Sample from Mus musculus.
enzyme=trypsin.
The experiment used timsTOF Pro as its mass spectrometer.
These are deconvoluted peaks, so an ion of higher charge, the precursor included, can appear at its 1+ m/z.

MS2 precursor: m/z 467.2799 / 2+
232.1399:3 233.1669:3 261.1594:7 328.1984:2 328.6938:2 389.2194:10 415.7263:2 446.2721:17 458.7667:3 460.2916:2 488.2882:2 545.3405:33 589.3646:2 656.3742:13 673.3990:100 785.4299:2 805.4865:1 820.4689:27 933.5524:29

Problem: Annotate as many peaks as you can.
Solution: 232.1399 y2, 446.2721 y3, 545.3405 y4, 673.3990 y5, 820.4689 y6, 261.1594 b2, 389.2194 b3, 488.2882 b4, 656.3742 y5-NH3, 328.6938 y5-NH3 2+, 233.1669 a2, 460.2916 a4, 458.7667 p-NH3 2+, 933.5524 p

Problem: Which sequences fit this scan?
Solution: LFQVK[hydroxyisobutyryl]GR (0.90)

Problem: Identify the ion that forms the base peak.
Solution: The peak at m/z 673.3990 comes from y5, that is, the last 5 residues (QVKGR), charge 1+.

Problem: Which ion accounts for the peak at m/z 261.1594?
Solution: The ion at m/z 261.1594 is b2, corresponding to the first 2 residues (LF), charge 1+.